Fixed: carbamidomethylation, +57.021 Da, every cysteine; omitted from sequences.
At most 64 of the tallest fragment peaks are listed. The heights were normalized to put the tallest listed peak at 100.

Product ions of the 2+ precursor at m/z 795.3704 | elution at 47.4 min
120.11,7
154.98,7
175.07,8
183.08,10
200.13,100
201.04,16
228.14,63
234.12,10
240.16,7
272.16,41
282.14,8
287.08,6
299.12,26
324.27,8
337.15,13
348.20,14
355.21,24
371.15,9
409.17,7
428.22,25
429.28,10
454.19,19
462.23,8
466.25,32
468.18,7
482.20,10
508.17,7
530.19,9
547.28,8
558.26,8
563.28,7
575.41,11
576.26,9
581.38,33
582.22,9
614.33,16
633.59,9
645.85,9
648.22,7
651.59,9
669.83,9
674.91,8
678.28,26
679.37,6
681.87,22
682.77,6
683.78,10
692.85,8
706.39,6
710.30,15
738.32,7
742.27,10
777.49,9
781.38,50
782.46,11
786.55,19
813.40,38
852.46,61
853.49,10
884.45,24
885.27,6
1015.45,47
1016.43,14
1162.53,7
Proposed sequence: NIAEFYAAEDGHPR
Match confidence: high
Mods: none
Theoretical neutral mass: 1588.7270 Da
Mass error: -0.5 ppm
Share of listed intensity explained: 63%
Bond coverage: 12 of 13
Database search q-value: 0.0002
Neutral mass: 1588.726 Da
Peak assignments:
immonium F: 120.11
y1: 175.07
a2: 200.13
b2: 228.14
y2: 272.16
b3-17: 282.14
b3: 299.12
y3: 409.17
b4: 428.22
b4 iso1: 429.28
y4: 466.25
y9^2: 508.17
a5: 547.28
b5-17: 558.26
y5-18: 563.28
b5: 575.41
y5: 581.38
y5 iso1: 582.22
y12^2: 681.87
y6: 710.30
b6: 738.32
y7: 781.38
y7 iso1: 782.46
parent-18^2: 786.55
y8: 852.46
y8 iso1: 853.49
y9: 1015.45
y9 iso1: 1016.43
y10: 1162.53

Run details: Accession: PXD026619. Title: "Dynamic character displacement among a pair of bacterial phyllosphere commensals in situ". Organisms in this study: Rhizobium sp. Leaf68 and Sphingomonas sp. Leaf257. Proteolysis: trypsin. MS2 spectra: HCD, acquired on Orbitrap Fusion. The fragment scans are low resolution (about ±0.5 m/z).